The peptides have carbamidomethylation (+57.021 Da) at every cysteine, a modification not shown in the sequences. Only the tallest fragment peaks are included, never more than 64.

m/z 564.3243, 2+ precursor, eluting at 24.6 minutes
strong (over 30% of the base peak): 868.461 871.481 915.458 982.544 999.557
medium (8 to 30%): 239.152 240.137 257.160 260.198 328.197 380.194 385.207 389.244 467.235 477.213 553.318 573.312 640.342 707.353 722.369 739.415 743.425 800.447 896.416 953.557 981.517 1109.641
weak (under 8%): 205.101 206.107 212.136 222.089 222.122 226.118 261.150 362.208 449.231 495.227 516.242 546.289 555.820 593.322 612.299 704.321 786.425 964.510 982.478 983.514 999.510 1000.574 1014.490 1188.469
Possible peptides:
#1 KQAGPASVELK 99%
Modifications: none | Precursor error: -0.5 ppm | Cleavages seen: 9 of 10 | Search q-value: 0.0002 | Precursor neutral mass: 1126.634 Da | Residues the ladder does not order: P5-A6
Fragment assignments: {"226.118": "int(AGP)", "239.152": "b2-H2O", "240.137": "b2-NH3", "257.160": "b2", "260.198": "y2", "328.197": "b3", "389.244": "y3", "553.318": "b6", "555.820": "parent-NH3(2+)", "640.342": "b7", "722.369": "b8-NH3", "739.415": "b8", "743.425": "y7", "800.447": "y8", "868.461": "b9", "871.481": "y9", "964.510": "b10-NH3", "981.517": "b10", "999.557": "y10"}

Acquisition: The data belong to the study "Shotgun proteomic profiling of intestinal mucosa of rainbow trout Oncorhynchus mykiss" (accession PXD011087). The biological material was derived from Oncorhynchus mykiss. Recorded for this sample: material: posterior intestinal mucosa; treatment: Yersinia ruckeri biotype 2 (A7959-11) bath exposure; time: 3 days post exposure; extract: FASP tryptic digest. Digestion protease: trypsin. MS instrument: TripleTOF 5600.